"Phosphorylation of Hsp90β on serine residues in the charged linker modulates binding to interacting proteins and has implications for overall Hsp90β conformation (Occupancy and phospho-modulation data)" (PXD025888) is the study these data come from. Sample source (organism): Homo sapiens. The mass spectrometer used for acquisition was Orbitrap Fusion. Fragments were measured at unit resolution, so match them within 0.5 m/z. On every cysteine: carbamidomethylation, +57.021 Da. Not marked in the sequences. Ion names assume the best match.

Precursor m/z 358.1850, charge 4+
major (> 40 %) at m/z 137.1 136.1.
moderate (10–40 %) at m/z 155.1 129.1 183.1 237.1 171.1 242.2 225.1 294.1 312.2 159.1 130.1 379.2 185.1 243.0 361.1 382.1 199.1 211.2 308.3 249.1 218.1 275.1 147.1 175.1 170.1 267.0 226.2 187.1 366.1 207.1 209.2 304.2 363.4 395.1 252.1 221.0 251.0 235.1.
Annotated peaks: 155.1 (y1) | 242.2 (y2) | 379.2 (y3) | 199.1 (b2) | 312.2 (b3) | 137.1 (y1-18) | 225.1 (y2-17) | 294.1 (b3-18) | 395.1 (b4-18) | 171.1 (a2)
Candidates, best first:
#1 TPLTSADEHVHSK(+8), confident, 99%
Calculated monoisotopic mass: 1428.7089 Da
Intensity explained: 36%
Source protein: Centrosomal protein of 170 kDa (CEP170, Q5SW79)
Position in protein: 1055-1067
Organism: Homo sapiens
Observed mass: 1428.711 Da
Stretches of unproven order: T1-P2, T4-V10